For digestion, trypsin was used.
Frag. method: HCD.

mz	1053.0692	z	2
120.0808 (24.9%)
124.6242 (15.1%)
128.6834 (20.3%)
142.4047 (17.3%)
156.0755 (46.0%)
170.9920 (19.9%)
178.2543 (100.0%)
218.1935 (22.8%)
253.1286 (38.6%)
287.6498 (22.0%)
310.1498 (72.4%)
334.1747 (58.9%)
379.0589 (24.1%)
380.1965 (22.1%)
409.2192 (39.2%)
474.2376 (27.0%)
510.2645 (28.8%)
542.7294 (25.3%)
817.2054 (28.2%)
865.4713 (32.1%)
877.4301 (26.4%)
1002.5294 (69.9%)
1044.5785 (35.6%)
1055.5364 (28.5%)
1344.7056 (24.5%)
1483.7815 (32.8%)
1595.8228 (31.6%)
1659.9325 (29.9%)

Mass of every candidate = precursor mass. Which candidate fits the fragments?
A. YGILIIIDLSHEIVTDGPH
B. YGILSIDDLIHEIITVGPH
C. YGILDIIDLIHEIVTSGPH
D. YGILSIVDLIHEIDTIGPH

B, peptide YGILSIDDLIHEIITVGPH. How many b and y ions match? 4 for A, 9 for B, 4 for C and 4 for D.

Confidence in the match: 99%
Explained peaks: y(1) = 156.0755, y(2) = 253.1286, y(3) = 310.1498, b(3) = 334.1747, y(4) = 409.2192, y(5) = 510.2645, y(8) = 865.4713, b(8) = 877.4301, y(9) = 1002.5294